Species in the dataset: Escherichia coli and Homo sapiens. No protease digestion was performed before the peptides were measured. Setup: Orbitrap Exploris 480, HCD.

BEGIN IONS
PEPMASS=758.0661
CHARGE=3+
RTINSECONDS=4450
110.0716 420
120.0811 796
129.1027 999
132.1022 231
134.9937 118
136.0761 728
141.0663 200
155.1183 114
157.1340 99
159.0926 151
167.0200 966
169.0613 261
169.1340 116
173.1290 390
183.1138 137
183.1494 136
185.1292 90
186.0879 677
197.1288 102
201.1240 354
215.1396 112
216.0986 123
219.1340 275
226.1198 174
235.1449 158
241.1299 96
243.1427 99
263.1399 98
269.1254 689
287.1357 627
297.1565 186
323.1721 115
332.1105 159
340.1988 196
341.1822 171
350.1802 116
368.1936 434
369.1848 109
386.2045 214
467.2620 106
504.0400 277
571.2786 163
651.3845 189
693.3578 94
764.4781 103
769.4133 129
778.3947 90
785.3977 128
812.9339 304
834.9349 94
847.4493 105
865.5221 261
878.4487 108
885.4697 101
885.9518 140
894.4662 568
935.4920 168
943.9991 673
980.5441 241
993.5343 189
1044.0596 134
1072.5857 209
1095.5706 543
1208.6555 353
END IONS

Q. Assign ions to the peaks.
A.
m/z 132.1022: y1+ +L
m/z 219.1340: y2+ +S
m/z 651.3845: y5+ +RYL
m/z 865.5221: y7+ +TI
m/z 980.5441: y8+ +D
m/z 1095.5706: y9+ +D
m/z 1208.6555: y10+ +I
m/z 769.4133: y13++ +SNK
m/z 812.9339: y14++ +S
m/z 894.4662: y15++ +Y
m/z 943.9991: y16++ +V
m/z 993.5343: y17++ +V
m/z 1044.0596: y18++ +T
m/z 186.0879: b2+ +AN
m/z 287.1357: b3+ +T
m/z 386.2045: b4+ +V
m/z 201.1240: y2-H2O+
m/z 885.9518: y15-NH3++
m/z 935.4920: y16-NH3++
m/z 169.0613: b2-NH3+
m/z 269.1254: b3-H2O+
m/z 368.1936: b4-H2O+
m/z 467.2620: b5-H2O+
m/z 197.1288: TI-H2O internal
m/z 215.1396: TI internal
m/z 216.0986: NT internal
m/z 235.1449: VY-CO internal
m/z 263.1399: VY internal
m/z 332.1105: DDT internal
m/z 136.0761: immonium Y

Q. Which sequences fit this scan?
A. ANTVVYSSNKIDDTIRYLSL, 0.99

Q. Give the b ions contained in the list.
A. b2, b3 and b4.

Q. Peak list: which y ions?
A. y1, y2, y5, y7, y8, y9, y10, y13, y14, y15, y16, y17 and y18.